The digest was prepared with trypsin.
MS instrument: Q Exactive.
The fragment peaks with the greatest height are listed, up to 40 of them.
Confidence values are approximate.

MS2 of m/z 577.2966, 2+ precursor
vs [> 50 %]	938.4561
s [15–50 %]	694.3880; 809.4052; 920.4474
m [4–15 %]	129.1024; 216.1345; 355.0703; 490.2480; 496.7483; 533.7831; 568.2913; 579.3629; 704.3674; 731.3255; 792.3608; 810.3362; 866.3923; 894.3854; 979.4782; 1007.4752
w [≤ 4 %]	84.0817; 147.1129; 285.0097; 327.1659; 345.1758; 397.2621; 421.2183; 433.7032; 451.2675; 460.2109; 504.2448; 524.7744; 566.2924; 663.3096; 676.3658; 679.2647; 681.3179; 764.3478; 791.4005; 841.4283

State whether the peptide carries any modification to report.
None to report.

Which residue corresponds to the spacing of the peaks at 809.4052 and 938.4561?
The distance between the peaks is 129.0509, which fits the residue mass of glutamate (E), 129.0426.

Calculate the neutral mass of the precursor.
The neutral mass is 1152.579 Da, from (m/z − 1.00728) × 2.

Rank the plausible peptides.
#1 SKEDDRYLK	0.99

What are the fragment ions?
84.0817 → imm. K-NH3
129.1024 → y1-H2O
147.1129 → y1
216.1345 → b2
327.1659 → b3-H2O
345.1758 → b3
460.2109 → b4
504.2448 → b8++
524.7744 → y8-H2O++
533.7831 → y8++
568.2913 → prec-H2O++
579.3629 → y4
676.3658 → y5-H2O
694.3880 → y5
731.3255 → b6
791.4005 → y6-H2O
809.4052 → y6
894.3854 → b7
920.4474 → y7-H2O
938.4561 → y7
979.4782 → a8
1007.4752 → b8

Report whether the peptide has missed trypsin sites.
2 found, after K2 and R6.

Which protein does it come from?
Osteopontin (Spp1, P10923), residues 271 to 279.

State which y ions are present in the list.
y1, y4, y5, y6, y7 and y8.

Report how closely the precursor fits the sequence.
m/z calculated: 577.2960. Resulting error: +1.0 ppm.